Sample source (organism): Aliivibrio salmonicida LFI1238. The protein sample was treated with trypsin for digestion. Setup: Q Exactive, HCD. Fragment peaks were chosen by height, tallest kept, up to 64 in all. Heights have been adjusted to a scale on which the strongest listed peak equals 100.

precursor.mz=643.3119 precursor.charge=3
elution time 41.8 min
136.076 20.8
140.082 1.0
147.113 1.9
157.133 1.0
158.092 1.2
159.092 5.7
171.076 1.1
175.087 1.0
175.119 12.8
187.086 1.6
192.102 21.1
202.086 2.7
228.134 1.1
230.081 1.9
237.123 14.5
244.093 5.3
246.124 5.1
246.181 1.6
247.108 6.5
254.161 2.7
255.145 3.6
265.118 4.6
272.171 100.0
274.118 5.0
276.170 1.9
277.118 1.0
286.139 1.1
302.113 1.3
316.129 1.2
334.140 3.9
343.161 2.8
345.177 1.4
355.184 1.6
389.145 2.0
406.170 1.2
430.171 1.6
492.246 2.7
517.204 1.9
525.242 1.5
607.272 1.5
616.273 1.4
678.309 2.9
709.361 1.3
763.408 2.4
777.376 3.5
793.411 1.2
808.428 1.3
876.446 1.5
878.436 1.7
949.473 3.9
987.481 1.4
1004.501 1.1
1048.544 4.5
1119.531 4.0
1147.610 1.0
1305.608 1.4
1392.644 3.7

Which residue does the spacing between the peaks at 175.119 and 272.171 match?
The peaks are 97.052 apart, matching proline (P) with residue mass 97.053.

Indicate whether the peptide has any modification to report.
None to report.

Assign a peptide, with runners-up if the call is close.
YTSWDQVVADFKTDPR
Confidence: confident

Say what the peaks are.
- 175.119: y(1)
- 272.171: y(2)
- 763.408: y(6)
- 878.436: y(7)
- 949.473: y(8)
- 1048.544: y(9)
- 1147.610: y(10)
- 265.118: b(2)
- 158.092: y(1)-NH3
- 254.161: y(2)-H2O
- 255.145: y(2)-NH3
- 247.108: b(2)-H2O
- 334.140: b(3)-H2O
- 237.123: a(2)
- 228.134: QV internal
- 244.093: DQ internal
- 246.124: SW-CO internal
- 274.118: SW internal
- 276.170: FK internal
- 286.139: VAD internal
- 302.113: WD internal
- 343.161: DQV internal
- 345.177: KTD internal
- 389.145: SWD internal
- 430.171: WDQ internal
- 492.246: DFKT internal
- 517.204: SWDQ internal
- 136.076: Imm-Y
- 159.092: Imm-W

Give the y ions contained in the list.
y1, y2, y6, y7, y8, y9 and y10.

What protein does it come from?
Exported protein (VSAL_I2192, B6EIK7), residues 139 to 154.

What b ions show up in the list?
b2.